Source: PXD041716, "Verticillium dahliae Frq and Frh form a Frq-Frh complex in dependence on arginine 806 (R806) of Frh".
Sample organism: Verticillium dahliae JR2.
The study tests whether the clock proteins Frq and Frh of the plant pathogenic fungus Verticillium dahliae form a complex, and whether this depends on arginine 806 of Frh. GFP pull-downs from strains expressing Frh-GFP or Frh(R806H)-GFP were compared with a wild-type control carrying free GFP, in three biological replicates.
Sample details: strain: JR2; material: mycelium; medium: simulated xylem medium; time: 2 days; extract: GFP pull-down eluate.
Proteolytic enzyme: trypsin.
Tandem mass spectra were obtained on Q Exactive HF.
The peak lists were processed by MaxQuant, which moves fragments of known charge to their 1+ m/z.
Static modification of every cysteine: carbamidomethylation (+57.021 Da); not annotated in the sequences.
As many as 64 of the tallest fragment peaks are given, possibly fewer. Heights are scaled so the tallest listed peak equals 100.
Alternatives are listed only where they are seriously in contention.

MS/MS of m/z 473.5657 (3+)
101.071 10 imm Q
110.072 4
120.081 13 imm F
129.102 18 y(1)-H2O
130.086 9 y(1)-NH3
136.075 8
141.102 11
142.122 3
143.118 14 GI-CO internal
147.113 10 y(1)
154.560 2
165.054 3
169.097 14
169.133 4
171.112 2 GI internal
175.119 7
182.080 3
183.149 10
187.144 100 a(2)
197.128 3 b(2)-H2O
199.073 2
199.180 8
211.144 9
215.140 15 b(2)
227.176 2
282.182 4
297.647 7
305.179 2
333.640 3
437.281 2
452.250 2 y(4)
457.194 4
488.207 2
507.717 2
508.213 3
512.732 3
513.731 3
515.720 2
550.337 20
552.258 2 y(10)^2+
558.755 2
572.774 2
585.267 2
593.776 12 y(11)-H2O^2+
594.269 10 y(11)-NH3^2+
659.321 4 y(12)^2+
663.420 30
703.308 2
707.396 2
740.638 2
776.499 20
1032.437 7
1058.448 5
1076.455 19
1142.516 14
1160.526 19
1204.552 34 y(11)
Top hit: TLTIQDSGIGFTK plus a calcium ion in place of two protons (+37.947 Da), site not determined
Match confidence: low
Other possibilities: none in contention
Neutral mass: 1417.675 Da